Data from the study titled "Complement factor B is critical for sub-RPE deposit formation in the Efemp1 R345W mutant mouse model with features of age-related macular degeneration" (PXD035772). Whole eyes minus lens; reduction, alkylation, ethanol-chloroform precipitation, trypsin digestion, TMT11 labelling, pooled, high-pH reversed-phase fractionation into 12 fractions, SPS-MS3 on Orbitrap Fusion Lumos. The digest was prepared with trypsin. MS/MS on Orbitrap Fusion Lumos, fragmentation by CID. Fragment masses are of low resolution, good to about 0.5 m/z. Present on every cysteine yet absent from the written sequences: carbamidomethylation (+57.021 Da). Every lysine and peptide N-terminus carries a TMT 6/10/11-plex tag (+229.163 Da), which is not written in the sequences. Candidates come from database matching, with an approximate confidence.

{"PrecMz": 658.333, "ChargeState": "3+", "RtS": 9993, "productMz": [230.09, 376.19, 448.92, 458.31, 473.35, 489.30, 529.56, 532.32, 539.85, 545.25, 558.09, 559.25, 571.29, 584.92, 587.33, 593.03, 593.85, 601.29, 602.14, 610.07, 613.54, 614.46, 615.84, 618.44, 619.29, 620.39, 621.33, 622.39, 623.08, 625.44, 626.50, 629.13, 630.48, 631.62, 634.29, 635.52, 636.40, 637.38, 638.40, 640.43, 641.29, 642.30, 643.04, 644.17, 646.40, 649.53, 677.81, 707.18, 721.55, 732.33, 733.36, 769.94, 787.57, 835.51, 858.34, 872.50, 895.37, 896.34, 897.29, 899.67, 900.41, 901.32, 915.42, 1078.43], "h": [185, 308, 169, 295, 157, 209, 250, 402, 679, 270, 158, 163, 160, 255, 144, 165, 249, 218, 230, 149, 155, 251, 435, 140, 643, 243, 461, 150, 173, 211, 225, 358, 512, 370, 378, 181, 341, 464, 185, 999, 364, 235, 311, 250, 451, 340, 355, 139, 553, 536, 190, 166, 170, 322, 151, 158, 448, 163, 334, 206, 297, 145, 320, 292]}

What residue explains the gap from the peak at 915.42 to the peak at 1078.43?
The match is tyrosine (Y): gap 163.01, residue mass 163.06.

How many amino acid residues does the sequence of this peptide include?
Length: 15 residues.

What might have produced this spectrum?
QLNDSAGYYLSDLER
P(correct): 99%

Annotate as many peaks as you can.
| m/z | ion |
|---|---|
| 458.31 | b7++ |
| 532.32 | y4+ |
| 539.85 | b8++ |
| 558.09 | y9++ |
| 584.92 | y10-H2O++ |
| 593.85 | y10++ |
| 601.29 | y5-H2O+ |
| 619.29 | y5+ |
| 620.39 | y5+ iso1 |
| 621.33 | b9++ |
| 637.38 | y11++ |
| 677.81 | b10++ |
| 721.55 | b11++ |
| 732.33 | y6+ |
| 733.36 | y6+ iso1 |
| 769.94 | b12-H2O++ |
| 835.51 | b13++ |
| 858.34 | b6+ |
| 895.37 | y7+ |
| 896.34 | y7+ iso1 |
| 900.41 | b14++ |
| 915.42 | b7+ |
| 1078.43 | b8+ |

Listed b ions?
b6, b7, b8, b9, b10, b11, b13 and b14.

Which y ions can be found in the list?
y4, y5, y6, y7, y9, y10 and y11.